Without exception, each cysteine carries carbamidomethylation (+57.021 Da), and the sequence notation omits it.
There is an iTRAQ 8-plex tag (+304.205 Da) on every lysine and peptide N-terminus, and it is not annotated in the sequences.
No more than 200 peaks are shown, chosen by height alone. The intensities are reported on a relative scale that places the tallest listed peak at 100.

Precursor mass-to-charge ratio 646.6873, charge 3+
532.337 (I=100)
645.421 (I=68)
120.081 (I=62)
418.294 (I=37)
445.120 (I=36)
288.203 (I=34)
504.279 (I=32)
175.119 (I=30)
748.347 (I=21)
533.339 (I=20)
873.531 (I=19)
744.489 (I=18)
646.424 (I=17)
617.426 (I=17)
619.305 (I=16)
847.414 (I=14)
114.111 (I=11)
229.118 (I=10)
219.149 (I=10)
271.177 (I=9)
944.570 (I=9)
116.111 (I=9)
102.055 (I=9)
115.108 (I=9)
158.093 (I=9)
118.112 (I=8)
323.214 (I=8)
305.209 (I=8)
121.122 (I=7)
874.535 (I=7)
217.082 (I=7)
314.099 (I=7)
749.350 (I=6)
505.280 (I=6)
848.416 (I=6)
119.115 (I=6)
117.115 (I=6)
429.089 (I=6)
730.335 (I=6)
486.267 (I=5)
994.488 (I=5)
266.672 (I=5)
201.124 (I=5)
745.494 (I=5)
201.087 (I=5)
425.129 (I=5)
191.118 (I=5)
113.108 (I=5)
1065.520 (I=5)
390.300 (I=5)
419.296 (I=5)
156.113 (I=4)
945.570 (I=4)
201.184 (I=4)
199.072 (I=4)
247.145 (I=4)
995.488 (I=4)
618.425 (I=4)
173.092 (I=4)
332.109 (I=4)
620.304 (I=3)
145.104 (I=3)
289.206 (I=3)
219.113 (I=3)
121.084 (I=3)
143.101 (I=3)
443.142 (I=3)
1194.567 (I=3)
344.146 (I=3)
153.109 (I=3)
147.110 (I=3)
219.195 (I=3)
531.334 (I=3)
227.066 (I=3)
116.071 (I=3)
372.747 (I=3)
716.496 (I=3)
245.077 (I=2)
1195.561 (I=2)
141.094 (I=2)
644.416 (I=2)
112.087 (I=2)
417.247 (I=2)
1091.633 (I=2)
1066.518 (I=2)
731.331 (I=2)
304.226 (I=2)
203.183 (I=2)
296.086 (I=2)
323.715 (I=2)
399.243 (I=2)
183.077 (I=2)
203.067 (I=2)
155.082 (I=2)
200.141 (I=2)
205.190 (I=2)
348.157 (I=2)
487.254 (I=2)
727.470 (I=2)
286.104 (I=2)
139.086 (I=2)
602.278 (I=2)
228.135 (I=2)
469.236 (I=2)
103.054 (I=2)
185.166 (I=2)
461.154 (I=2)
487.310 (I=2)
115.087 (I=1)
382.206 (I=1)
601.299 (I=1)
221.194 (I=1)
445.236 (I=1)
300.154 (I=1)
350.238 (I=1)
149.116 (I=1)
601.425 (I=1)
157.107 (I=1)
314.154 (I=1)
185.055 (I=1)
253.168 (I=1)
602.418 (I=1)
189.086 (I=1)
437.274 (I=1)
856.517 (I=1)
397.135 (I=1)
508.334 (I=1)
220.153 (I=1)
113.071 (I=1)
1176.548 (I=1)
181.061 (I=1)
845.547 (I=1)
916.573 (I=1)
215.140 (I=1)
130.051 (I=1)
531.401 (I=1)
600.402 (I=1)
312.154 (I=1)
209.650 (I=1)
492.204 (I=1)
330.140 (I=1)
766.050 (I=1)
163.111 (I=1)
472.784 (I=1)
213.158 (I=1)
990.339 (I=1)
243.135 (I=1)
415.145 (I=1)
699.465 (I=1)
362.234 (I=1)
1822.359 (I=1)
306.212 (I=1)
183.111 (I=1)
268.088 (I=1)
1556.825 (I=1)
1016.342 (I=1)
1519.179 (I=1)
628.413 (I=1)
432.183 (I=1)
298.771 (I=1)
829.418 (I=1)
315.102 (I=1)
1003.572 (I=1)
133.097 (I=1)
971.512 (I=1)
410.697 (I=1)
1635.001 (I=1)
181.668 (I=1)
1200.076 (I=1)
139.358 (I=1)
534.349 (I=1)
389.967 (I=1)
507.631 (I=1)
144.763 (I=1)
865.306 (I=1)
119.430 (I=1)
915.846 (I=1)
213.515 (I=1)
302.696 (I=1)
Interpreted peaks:
ion	m/z
y1 +R	175.119
y2 +L	288.203
y3 +E	417.247
y4 +S	504.279
y5 +D	619.305
y6 +E	748.347
y7 +V	847.414
y8 +F	994.488
y9 +A	1065.520
y10 +E	1194.567
b1 +L	418.294
b2 +N	532.337
b4 +LV	744.489
b5 +E	873.531
b6 +A	944.570
b7 +F	1091.633
y1-H2O	157.107
y1-NH3	158.093
y2-NH3	271.177
y3-H2O	399.243
y4-H2O	486.267
y4-NH3	487.254
y5-H2O	601.299
y5-NH3	602.278
y6-H2O	730.335
y7-H2O	829.418
y10-H2O	1176.548
b4-NH3	727.470
b5-NH3	856.517
a1	390.300
a3	617.426
a4	716.496
a5	845.547
a6	916.573
EA-CO internal	173.092
EA-H2O internal	183.077
DS-H2O internal	185.055
LV-CO internal	185.166
SE-CO internal	189.086
AF-CO internal	191.118
SE-H2O internal	199.072
NL-CO internal	200.141
EA internal	201.087
VE-CO internal	201.124
DS internal	203.067
LV internal	213.158
EL-CO internal	215.140
SE internal	217.082
AF internal	219.113
FV-CO internal	219.149
ED-H2O internal	227.066
NL internal	228.135
VE internal	229.118
EL internal	243.135
ED internal	245.077
FV internal	247.145
VEA internal	300.154
EDS-H2O internal	314.099
EAF-H2O internal	330.140
EDS internal	332.109
VED internal	344.146
EAF internal	348.157
EDSE internal	461.154
immonium E	102.055
immonium R-NH3	112.087
intact tag	305.209
reporter ion	113.108
reporter ion	114.111
reporter ion	115.108
reporter ion	116.111
reporter ion	117.115
reporter ion	118.112
reporter ion	119.115
reporter ion	121.122
FV-CO internal 13C	220.153
y2 13C	289.206
intact tag 13C	306.212
EDS-H2O internal 13C	315.102
b1 13C	419.296
y4 13C	505.280
b2 13C	533.339
b2 13C2	534.349
a3 13C	618.425
y5 13C	620.304
y6-H2O 13C	731.331
b4 13C	745.494
y6 13C	749.350
y7 13C	848.416
b5 13C	874.535
b6 13C	945.570
y8 13C	995.488
y9 13C	1066.518
y10 13C	1195.561
Hits:
1) LNLVEAFVEDSELR, probability 99%
Chemical formula: C79[13C]7H140N21[15N]O28
Calculated monoisotopic mass: 1937.0413 Da
Explained intensity: 68%
Backbone bonds with an ion: 12 of 13
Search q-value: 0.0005
Protein match: DNA mismatch repair protein Msh2 (Msh2, P54275)
Protein positions: 360-373
Measured neutral mass: 1937.040 Da
Order taken from the database: L3-V4

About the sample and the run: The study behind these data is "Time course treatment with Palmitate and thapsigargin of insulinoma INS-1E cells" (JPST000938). The sample analysed here came from Rattus rattus. Experimental condition: material: INS-1E insulinoma cells; strain: INS-1E. Proteins were cut into peptides with trypsin. Instrument: LTQ Orbitrap Velos, HCD.